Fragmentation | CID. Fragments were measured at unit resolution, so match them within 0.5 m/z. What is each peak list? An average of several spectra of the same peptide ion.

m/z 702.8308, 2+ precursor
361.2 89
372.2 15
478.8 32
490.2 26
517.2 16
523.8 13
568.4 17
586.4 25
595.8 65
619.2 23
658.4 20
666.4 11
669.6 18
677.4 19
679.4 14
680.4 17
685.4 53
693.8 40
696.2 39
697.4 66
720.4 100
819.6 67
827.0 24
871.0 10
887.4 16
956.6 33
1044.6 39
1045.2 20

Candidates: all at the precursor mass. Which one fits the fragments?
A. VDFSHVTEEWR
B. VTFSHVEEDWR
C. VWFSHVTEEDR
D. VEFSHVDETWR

A; VDFSHVTEEWR.

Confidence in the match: 99%
Matched peaks: y2 = 361.2; y3 = 490.2; y4 = 619.2; y5 = 720.4; y6 = 819.6; y7 = 956.6; y7++ = 478.8; y9++ = 595.8; b5 = 586.4; b6 = 685.4; b9 = 1044.6; b5-H2O = 568.4; a8 = 887.4; precursor-H2O++ = 693.8